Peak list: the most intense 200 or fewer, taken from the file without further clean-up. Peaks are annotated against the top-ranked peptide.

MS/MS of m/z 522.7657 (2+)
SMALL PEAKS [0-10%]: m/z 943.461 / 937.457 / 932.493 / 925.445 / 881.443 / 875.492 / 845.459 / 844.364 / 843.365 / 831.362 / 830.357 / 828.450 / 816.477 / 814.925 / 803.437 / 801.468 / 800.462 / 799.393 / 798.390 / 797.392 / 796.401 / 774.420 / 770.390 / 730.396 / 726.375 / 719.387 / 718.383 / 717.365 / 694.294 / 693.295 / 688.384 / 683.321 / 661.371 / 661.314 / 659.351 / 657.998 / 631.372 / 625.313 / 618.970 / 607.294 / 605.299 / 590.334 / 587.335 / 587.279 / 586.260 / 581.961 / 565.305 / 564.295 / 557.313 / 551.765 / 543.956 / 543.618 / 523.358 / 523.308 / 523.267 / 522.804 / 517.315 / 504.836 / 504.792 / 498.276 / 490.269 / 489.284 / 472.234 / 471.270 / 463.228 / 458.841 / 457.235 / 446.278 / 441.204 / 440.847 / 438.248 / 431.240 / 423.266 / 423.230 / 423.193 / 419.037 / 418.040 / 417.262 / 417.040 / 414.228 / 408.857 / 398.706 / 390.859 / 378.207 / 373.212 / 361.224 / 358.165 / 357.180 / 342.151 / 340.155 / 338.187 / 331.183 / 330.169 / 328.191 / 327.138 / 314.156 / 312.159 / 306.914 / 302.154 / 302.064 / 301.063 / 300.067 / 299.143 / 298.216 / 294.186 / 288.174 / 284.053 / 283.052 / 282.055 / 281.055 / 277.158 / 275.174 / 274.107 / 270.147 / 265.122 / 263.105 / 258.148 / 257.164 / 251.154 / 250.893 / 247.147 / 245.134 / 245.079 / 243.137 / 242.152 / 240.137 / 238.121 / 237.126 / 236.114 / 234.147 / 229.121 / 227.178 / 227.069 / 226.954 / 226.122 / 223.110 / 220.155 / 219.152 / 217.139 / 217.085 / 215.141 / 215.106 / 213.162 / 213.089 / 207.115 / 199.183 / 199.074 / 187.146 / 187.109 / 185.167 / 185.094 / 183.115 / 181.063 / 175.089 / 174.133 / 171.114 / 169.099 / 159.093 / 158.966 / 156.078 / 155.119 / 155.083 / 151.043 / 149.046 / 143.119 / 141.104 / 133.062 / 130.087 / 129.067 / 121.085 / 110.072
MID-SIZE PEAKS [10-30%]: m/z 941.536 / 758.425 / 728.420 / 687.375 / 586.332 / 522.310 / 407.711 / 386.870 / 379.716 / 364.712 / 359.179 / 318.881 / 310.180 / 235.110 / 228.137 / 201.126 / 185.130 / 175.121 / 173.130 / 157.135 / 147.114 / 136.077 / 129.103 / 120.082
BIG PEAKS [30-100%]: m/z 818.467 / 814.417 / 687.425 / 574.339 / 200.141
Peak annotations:
* 147.114 = y1 +K
* 310.180 = y2 +Y
* 423.266 = y3 +L
* 586.332 = y4 +Y
* 687.375 = y5 +T
* 800.462 = y6 +I
* 245.079 = b2 +ED
* 358.165 = b3 +I
* 129.103 = y1-H2O
* 130.087 = y1-NH3
* 227.069 = b2-H2O
* 340.155 = b3-H2O
* 441.204 = b4-H2O
* 217.085 = a2
* 330.169 = a3
* 136.077 = Imm-Y
* 587.335 = y4 13C
* 688.384 = y5 13C
* 801.468 = y6 13C
Call: EDITYLYK
Assignment confidence: good
Alternative assignments: -
Calculated monoisotopic mass: 1043.5175 Da | Error: -0.7 ppm | Share of listed intensity explained: 11% | Cleavages seen: 6 of 7 | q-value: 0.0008 | Observed mass: 1043.517 Da

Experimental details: Taxonomy: Homo sapiens. Recorded for this sample: strain: HEK293T; material: cells. Proteins were proteolysed with trypsin. The mass spectrometer used for acquisition was Orbitrap Fusion Lumos.